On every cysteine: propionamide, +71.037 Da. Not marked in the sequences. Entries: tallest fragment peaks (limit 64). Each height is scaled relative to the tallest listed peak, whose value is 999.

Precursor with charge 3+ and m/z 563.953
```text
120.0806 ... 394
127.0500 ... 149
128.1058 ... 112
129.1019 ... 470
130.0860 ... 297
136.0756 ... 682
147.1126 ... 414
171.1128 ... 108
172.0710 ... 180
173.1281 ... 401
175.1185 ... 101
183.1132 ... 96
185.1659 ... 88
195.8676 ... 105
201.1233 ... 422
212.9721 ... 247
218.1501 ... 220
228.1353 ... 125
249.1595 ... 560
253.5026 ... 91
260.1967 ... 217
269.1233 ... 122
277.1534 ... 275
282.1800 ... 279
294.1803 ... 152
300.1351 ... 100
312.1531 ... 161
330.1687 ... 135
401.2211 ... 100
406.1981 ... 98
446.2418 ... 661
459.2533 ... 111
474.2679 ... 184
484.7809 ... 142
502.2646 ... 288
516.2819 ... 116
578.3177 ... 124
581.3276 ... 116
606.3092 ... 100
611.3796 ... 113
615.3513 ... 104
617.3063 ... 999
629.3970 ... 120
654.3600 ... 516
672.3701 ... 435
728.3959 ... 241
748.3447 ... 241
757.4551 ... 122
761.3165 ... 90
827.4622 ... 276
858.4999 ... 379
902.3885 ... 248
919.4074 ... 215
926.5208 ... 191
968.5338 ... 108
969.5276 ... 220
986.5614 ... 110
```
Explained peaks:
120.0806	imm(F)
129.1019	y1-H2O
130.0860	y1-NH3
147.1126	y1
171.1128	a2
172.0710	int(GN)
201.1233	y2-NH3
218.1501	y2
269.1233	int(GNP)
300.1351	int(PMA)
446.2418	y4
474.2679	a5
502.2646	b5
615.3513	b6
617.3063	y6
654.3600	b7-H2O
672.3701	b7
748.3447	y7
902.3885	y9-NH3
919.4074	y9
Putative IDs:
1. TPVGFIGVGNMGNPMAK: 0.98
Molecular formula: C74H120N20O21S2 | Matched intensity: 49% | Bonds covered: 9 of 16 | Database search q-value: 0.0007 | From protein: 3-hydroxyisobutyrate dehydrogenase, mitochondrial (HIBADH, Q2HJD7) | Residues: 40-56 | Protein's organism: Bos taurus | Order not fixed by the main ion series: T1-F5, G9-N10, G12-N13, P14-M15
Probable co-eluting peptide: YLESLVQTQQQLIK, 3+, precursor 564.32. Ions: y2 260.1967, b2 277.1534, b3 406.1981, b5 606.3092, y5 629.3970, y6 757.4551, y7 858.4999, y8 986.5614

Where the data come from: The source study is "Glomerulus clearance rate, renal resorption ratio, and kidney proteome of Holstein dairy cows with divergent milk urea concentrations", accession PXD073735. Sample organism: Bos taurus. Sample details: strain: German Holstein; material: kidney cortex and medulla; medium: total mixed ration, 15% crude protein. Cleavage enzyme: trypsin. Measurements were performed with Q Exactive HF as the instrument.